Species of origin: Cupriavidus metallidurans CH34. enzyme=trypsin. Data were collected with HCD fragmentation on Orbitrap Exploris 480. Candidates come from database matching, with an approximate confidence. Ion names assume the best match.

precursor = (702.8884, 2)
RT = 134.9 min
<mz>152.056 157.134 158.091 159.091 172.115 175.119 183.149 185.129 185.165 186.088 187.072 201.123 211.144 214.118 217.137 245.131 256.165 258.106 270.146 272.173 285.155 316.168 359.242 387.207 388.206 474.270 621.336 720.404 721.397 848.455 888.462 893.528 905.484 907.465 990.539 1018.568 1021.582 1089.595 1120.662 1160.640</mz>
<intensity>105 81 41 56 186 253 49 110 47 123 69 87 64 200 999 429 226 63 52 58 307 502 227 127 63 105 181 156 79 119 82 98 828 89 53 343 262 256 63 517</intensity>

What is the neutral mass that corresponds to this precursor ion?
From (m/z − 1.00728) × 2 we get 1403.762 Da.

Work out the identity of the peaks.
175.119 y1 | 359.242 y3 | 474.270 y4 | 621.336 y5 | 720.404 y6 | 848.455 y7 | 905.484 y8 | 1018.568 y9 | 1089.595 y10 | 1160.640 y11 | 245.131 b2 | 316.168 b3 | 387.207 b4 | 158.091 y1-NH3 | 888.462 y8-NH3 | 217.137 a2 | 157.134 int IA-CO | 185.129 int IA | 186.088 int GQ | 256.165 int IAA | 285.155 int GQV

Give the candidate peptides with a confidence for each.
* MIAALGQVFDLAR - 0.99

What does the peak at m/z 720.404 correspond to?
m/z 720.404 is y6: the last 6 residues (VFDLAR), charge 1+.

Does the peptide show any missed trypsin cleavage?
No.